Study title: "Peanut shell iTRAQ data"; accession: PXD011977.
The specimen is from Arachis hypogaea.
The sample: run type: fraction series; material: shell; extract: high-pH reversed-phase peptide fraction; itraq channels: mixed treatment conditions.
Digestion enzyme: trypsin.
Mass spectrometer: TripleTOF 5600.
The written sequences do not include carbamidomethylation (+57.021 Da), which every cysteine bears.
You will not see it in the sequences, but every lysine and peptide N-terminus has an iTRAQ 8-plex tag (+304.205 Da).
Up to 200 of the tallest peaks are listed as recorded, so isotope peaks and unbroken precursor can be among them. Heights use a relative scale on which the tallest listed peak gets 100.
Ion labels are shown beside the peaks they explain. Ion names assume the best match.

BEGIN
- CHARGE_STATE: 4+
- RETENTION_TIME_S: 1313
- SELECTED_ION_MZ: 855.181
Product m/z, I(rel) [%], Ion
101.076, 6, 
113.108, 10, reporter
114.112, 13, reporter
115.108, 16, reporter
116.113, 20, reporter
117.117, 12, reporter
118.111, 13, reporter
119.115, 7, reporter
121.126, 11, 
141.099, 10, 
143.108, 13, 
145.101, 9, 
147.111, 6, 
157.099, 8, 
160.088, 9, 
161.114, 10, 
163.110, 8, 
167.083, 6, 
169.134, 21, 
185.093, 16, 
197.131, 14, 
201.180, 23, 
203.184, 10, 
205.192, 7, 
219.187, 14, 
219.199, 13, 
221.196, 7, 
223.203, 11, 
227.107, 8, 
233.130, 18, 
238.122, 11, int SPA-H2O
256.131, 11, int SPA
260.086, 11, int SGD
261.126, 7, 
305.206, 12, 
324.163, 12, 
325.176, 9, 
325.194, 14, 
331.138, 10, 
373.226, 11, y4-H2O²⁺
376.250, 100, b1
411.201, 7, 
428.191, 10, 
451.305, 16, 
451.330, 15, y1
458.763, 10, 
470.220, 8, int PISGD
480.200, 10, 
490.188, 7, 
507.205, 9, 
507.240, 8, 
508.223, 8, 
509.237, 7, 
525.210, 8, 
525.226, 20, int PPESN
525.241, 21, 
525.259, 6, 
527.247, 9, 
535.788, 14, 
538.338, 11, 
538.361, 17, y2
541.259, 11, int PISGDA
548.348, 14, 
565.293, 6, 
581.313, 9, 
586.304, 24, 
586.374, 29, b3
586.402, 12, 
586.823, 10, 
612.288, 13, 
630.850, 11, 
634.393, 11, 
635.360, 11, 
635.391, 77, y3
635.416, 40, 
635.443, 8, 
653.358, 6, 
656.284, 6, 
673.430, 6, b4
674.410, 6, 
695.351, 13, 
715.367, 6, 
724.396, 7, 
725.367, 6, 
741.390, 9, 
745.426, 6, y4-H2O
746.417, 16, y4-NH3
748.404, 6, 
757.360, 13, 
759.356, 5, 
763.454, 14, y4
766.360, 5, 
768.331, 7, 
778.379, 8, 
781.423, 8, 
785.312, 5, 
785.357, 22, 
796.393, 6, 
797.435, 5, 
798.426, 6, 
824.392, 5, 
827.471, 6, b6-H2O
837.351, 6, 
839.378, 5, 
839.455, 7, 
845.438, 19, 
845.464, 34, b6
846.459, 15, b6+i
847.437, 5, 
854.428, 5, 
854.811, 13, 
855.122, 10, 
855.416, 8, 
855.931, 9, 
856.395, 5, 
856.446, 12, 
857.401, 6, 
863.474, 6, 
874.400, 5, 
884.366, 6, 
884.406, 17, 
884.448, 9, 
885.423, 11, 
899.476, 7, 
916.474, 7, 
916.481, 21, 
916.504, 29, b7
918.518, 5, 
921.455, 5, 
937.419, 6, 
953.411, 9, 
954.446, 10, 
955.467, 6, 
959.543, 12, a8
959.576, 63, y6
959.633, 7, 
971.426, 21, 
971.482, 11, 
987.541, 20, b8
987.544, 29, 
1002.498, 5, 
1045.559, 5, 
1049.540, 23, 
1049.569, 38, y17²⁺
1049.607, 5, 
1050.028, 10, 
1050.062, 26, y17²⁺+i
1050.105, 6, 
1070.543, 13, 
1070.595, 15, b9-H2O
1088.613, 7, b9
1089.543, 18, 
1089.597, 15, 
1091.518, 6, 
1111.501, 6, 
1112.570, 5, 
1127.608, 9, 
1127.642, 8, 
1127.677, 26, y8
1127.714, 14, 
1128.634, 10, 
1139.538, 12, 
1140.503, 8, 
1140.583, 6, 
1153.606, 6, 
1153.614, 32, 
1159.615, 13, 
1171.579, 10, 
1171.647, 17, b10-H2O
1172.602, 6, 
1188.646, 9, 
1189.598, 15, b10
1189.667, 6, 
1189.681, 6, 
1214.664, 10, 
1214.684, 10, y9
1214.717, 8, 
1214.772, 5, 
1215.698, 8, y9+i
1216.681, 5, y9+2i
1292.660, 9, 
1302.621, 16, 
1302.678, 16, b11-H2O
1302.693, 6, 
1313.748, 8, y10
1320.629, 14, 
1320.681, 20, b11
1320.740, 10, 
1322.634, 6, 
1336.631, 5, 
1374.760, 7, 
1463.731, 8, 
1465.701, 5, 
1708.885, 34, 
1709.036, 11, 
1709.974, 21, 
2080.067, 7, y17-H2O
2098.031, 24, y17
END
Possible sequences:
  APISGDAATTMPPESNPYVSPAPVQPSK [0.99]
Explained intensity: 36%
Bond coverage: 17 of 27
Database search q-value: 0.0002
From protein: GRAM domain-containing protein (Ahy_A08g038490, A0A445BTK8)
Position in protein: 78-105
Protein's organism: Arachis hypogaea